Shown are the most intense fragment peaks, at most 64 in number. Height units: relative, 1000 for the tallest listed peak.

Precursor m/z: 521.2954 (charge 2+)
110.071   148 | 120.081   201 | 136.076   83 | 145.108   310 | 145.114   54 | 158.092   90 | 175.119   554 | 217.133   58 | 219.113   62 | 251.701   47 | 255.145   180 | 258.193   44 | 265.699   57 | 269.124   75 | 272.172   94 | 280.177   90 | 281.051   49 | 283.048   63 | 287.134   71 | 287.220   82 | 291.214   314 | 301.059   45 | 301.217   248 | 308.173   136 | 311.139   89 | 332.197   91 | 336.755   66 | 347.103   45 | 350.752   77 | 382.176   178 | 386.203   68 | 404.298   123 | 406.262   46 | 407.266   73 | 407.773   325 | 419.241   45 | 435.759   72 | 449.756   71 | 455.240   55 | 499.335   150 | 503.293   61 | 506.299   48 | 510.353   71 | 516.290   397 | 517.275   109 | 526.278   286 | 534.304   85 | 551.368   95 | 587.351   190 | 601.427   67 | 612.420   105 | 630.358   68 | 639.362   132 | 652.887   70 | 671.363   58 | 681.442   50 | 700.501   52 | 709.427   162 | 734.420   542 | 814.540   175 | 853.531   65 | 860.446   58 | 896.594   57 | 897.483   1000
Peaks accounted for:
- y1 +R, 175.119
- y5, 587.351
- y6 +F, 734.420
- b1 +(itraq4)-Y, 308.173
- b2 +F, 455.240
- b3 +A, 526.278
- b4 +L, 639.362
- y1-NH3, 158.092
- y2-NH3, 287.134
- y3-NH3, 386.203
- a1, 280.177
- internal FAL, 332.197
- Imm-F, 120.081
- Imm-Y, 136.076
- cleaved tag, 145.108
ID: (itraq4)-YFALVER, probability 0.90
Modified residues: an iTRAQ 4-plex tag on the N-terminus
Formula: C47[13C]3H76N11[15N]O12
Monoisotopic mass: 1040.5777 Da
Mass error: -1.4 ppm
Share of listed intensity explained: 33%
Backbone bonds with an ion: 5 of 6
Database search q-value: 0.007
Source protein: Vacuolar protein sorting-associated protein 51 homolog (Vps51, Q3UVL4)
Residues: 348-354
Taxon: Mus musculus
Residues the ladder does not order: V5-E6

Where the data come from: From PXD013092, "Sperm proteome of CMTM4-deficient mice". Origin (species): Mus musculus. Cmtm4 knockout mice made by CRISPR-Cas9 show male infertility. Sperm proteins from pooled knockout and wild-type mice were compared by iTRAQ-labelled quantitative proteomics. The sample: material: sperm; itraq mix: Cmtm4 knockout and wild type. The protease used was trypsin. The instrument was Q Exactive.